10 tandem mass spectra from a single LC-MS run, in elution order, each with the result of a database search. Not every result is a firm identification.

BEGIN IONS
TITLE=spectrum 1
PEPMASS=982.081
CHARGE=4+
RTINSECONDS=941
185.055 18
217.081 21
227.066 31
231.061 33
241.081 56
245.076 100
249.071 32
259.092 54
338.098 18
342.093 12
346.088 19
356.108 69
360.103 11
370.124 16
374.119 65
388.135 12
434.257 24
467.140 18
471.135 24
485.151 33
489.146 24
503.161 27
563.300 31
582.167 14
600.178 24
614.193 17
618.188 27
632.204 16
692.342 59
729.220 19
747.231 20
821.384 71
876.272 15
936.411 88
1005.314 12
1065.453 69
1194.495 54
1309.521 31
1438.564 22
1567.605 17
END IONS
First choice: [+304.2071]-EEEEDEEDEEDEEEEEDEEDEDEEEDDDD
Probability: 90%
Source protein: High mobility group protein B1 (HMGB1, P09429); Residues the ladder does not order: D11-D27
Marked peaks:
217.08: internal ED-CO
227.07: internal ED-H2O
231.06: y2-H2O
241.08: internal EE-H2O
245.08: internal ED
249.07: y2
259.09: internal EE
342.09: internal DED-H2O
346.09: y3-H2O
356.11: internal EED-H2O
360.10: internal DED
370.12: internal EEE-H2O
374.12: internal EED
388.14: internal EEE
434.26: b1
489.15: internal DEED
503.16: internal EEED
563.30: b2
692.34: b3
821.38: b4
936.41: b5
1065.45: b6
1194.50: b7
1309.52: b8
1438.56: b9
1567.61: b10

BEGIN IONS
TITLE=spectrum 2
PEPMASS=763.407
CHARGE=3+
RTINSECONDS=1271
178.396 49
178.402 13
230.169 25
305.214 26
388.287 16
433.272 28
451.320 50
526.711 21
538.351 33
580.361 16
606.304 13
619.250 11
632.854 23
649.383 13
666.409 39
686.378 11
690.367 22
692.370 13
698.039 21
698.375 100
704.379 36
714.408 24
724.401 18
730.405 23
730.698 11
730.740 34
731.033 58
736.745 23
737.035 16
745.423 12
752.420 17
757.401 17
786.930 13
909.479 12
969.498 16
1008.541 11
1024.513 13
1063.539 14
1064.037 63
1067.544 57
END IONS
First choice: [+304.2071]-DK[+304.2071]EVS[-18.0106]DDEAEEK[+304.2071]
Probability: 35%
Next best: anything else (65%)
Marked peaks:
305.21: tag ion
451.32: y1
580.36: y2
632.85: b6 2+
690.37: b7 2+
692.37: y3-NH3
757.40: precursor-H2O 3+
909.48: y5
1024.51: y6

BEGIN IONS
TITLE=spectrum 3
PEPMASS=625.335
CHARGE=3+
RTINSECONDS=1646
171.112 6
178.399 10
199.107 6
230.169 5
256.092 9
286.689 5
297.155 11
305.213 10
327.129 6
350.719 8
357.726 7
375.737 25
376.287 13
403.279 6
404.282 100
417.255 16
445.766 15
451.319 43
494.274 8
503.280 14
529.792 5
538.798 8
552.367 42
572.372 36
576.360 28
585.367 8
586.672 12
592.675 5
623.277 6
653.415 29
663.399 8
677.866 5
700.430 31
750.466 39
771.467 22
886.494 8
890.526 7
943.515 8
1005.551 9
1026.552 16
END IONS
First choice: [+304.2071]-VPAQAN[+0.9840]GT[+79.9663]PTTK[+304.2071]
Probability: 90%
Source protein: Myb-binding protein 1A (MYBBP1A, Q9BQG0); Residues the ladder does not order: P2-A3
Marked peaks:
171.11: internal PT-CO
199.11: internal PT
297.16: internal PAQ
305.21: tag ion
375.74: y4 2+
376.29: a1
404.28: b1
417.26: y5-H3PO4 2+
445.77: y6-H3PO4 2+
451.32: y1
503.28: y7-H3PO4 2+
538.80: y8-H3PO4 2+
552.37: y2
572.37: b3
592.68: precursor-H3PO4 3+
653.42: y3
700.43: b4
750.47: y4
771.47: b5
886.49: b6
890.53: y6-H3PO4
943.52: b7
1005.55: y7-H3PO4
1026.55: b8-H3PO4

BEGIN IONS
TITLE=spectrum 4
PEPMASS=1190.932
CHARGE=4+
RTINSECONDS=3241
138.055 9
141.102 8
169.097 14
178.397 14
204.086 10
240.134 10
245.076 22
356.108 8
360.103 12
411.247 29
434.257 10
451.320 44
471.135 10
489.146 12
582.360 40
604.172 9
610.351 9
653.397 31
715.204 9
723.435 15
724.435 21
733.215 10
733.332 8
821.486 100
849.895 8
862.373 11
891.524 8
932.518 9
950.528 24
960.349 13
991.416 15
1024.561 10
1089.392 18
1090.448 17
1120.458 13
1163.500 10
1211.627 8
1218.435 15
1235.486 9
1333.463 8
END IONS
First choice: [+304.2071]-EDS[+79.9663]DEEEDDDS[+79.9663]EEDEEDDEDEDEDEDEIEPAAMK[+304.2071] with an M+1 precursor
Probability: 90%
Source protein: Nucleolin (NCL, P19338); Residues the ladder does not order: D2-E5, D9-I28
Marked peaks:
141.10: internal PA-CO
169.10: internal PA
240.13: internal PAA
245.08: internal DE
360.10: internal EDD
411.25: y5 2+
434.26: b1
451.32: y1
489.15: internal EEDD
582.36: y2
653.40: y3
724.44: y4
733.33: b4-H3PO4
821.49: y5
862.37: b5-H3PO4
932.52: y6-H2O
950.53: y6
960.35: b5
991.42: b6-H3PO4
1089.39: b6
1120.46: b7-H3PO4
1218.44: b7
1235.49: b8-H3PO4
1333.46: b8

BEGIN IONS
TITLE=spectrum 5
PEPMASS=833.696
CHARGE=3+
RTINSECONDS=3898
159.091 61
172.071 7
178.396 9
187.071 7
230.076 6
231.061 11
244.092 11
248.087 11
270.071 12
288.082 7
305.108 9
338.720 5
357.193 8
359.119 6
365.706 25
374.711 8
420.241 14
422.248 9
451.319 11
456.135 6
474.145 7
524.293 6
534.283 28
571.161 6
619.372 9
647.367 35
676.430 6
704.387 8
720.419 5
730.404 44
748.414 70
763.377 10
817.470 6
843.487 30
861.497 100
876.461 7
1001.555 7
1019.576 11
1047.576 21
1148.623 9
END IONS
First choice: [+304.2071]-DNLTLWTSDQQDDDGGEGN[+0.9840]N
Probability: 50%
Next best: [+304.2071]-DNLTLWTSDQQDDDGGEGNN[+0.9840] (35%)
These differ only in where the modification sits.
Source protein: 14-3-3 protein gamma (YWHAG, P61981)
Marked peaks under the best match:
159.09: immonium W
187.07: internal GE
230.08: y2-H2O
231.06: y2-NH3
244.09: internal DQ
248.09: y2
288.08: y3-NH3
305.11: y3
359.12: internal QDD
420.24: b1
474.15: y5-NH3
534.28: b2
619.37: a3
647.37: b3
720.42: a4
730.40: b4-H2O
748.41: b4
843.49: b5-H2O
861.50: b5
1019.58: a6
1047.58: b6
1148.62: b7

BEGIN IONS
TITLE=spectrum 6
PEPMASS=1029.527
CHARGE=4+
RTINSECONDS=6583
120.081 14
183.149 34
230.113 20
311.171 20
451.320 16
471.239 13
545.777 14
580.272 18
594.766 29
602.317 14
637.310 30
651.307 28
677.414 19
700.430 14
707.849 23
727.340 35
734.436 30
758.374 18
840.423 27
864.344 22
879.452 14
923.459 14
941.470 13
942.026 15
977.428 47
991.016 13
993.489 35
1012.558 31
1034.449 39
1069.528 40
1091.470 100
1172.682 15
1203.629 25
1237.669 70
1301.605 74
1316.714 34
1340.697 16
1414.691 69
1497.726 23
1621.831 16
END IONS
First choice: [+304.2071]-DC[+57.0215]FLTQPVAPESTEK[+304.2071]T[+79.9663]PTADPQPSLLC[+57.0215]GPLR with an M+1 precursor
Probability: 50%
Next best: [+304.2071]-DC[+57.0215]FLTQPVAPES[+79.9663]TEK[+304.2071]TPTADPQPSLLC[+57.0215]GPLR with an M+1 precursor (25%); [+304.2071]-DC[+57.0215]FLTQPVAPEST[+79.9663]EK[+304.2071]TPTADPQPSLLC[+57.0215]GPLR with an M+1 precursor (10%)
These differ only in where the modification sits.
Source protein: FYVE, RhoGEF and PH domain-containing protein 3 (FGD3, Q5JSP0)
Marked peaks under the best match:
120.08: immonium F
580.27: b2
727.34: b3
840.42: b4
923.46: b5-H2O
941.47: b5
1012.56: y9
1069.53: b6
1237.67: y11
1340.70: y22-H3PO4 2+
1621.83: y15

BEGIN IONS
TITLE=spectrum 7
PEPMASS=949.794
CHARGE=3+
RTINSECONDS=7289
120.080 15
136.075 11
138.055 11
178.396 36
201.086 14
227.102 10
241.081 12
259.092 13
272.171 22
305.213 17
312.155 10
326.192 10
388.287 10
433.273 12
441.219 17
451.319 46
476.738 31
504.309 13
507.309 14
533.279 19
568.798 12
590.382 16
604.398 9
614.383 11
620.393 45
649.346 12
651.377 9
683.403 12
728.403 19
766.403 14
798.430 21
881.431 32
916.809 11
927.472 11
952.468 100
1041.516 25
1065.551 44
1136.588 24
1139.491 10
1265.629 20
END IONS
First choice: [+304.2071]-QAFDDAIAELDTLNEDS[+79.9663]YK[+304.2071] with an M+1 precursor
Probability: 99%
Source protein: 14-3-3 protein eta (YWHAH, Q04917); Residues the ladder does not order: L10-L13, N14-S17
Marked peaks:
120.08: immonium F
136.08: immonium Y
201.09: internal AE
305.21: tag ion
433.27: b1
451.32: y1
504.31: b2
614.38: y2
651.38: b3
683.40: y3-H3PO4
766.40: b4
798.43: y4-H3PO4
881.43: b5
927.47: y5-H3PO4
952.47: b6
1041.52: y6-H3PO4
1065.55: b7
1136.59: b8
1139.49: y6
1265.63: b9

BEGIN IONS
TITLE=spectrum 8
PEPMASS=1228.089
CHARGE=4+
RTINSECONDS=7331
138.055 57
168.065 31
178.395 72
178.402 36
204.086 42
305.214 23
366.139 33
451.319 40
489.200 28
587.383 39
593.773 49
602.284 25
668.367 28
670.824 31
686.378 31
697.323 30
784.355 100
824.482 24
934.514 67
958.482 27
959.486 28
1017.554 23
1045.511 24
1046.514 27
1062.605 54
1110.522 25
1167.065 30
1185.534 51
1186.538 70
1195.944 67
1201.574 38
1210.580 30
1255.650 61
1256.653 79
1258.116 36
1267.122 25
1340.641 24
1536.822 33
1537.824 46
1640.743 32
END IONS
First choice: [+304.2071]-SS[+79.9663]PQPPEGLTEMEEEEEEEQDPGK[+304.2071]PALPLSPEDLESLR with an M+2 precursor
Probability: 55%
Next best: anything else (45%)
Marked peaks:
305.21: tag ion
686.38: b4-H3PO4
784.36: b4
958.48: y8
959.49: y8 isotope
1045.51: y9
1046.51: y9 isotope
1255.65: y11
1256.65: y11 isotope
1536.82: y14
1537.82: y14 isotope

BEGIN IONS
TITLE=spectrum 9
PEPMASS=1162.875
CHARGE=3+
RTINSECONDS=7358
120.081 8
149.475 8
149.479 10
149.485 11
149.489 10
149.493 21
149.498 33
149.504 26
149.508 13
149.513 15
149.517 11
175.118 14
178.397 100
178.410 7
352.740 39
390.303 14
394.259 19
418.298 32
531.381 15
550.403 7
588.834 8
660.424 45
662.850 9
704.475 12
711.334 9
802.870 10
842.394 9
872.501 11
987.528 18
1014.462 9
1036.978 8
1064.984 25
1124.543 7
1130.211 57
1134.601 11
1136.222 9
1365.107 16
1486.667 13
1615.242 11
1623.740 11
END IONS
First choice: [+304.2071]-ILEPDDFLDDLDDEDYEEDT[+79.9663]PK[+304.2071]R with an M+1 precursor
Probability: 90%
Source protein: Zinc finger protein ubi-d4 (DPF2, Q92785); Residues the ladder does not order: P4-D5, L8-D15, Y16-T20, P21-K22
Marked peaks:
120.08: immonium F
175.12: y1
352.74: y3 2+
390.30: a1
394.26: y4-H3PO4 2+
418.30: b1
531.38: b2
660.42: b3
704.48: y3
711.33: y8 2+
872.50: b5
987.53: b6
1134.60: b7

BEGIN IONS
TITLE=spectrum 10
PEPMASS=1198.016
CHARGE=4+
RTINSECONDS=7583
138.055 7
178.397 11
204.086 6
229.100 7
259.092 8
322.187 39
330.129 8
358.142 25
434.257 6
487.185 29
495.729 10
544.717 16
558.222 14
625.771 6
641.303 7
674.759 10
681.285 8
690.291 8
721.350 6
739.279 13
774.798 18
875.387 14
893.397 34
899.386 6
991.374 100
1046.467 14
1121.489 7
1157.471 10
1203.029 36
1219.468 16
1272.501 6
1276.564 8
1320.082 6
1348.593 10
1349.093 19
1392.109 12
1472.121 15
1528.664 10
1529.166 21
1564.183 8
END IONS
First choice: [+304.2071]-ESS[+79.9663]MGDPMEEALALC[+57.0215]SGSFPTDK[+304.2071]EEEDEEEEFGDFR with an M+1 precursor
Probability: 50%
Next best: [+304.2071]-ES[+79.9663]SMGDPMEEALALC[+57.0215]SGSFPTDK[+304.2071]EEEDEEEEFGDFR with an M+1 precursor (50%)
These differ only in where the modification sits.
Source protein: Claspin (CLSPN, Q9HAW4)
Marked peaks under the best match:
229.10: internal PM
259.09: internal EE
322.19: y2
330.13: internal EEA
358.14: internal PME
434.26: b1
487.19: internal PMEE
558.22: internal PMEEA
641.30: y5
721.35: b4-H3PO4
893.40: b6-H3PO4
899.39: y7
991.37: b6
1046.47: y14 2+
1121.49: b8-H3PO4
1157.47: y9
1203.03: y17 2+
1219.47: b8
1272.50: y10
1276.56: y18 2+
1320.08: y19 2+
1348.59: y20 2+
1349.09: y20 2+ isotope
1392.11: y21 2+
1472.12: y22 2+
1528.66: y23 2+
1529.17: y23 2+ isotope
1564.18: y24 2+

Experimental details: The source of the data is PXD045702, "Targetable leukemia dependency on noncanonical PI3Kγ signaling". The material is from Homo sapiens. The study examines the dependency of acute leukemia cells on noncanonical PI3Kγ signaling, including PAK1 as a substrate, and the effects of the PI3Kγ inhibitor eganelisib. These runs are two injections of one TMTpro-18plex multiplexed phosphopeptide-enriched sample, so the conditions are mixed within each run. Sample details: extract: phosphopeptide enrichment (Fe-NTA). Cleavage enzyme: trypsin. Tandem mass spectra were obtained on Orbitrap Fusion Lumos by means of HCD fragmentation.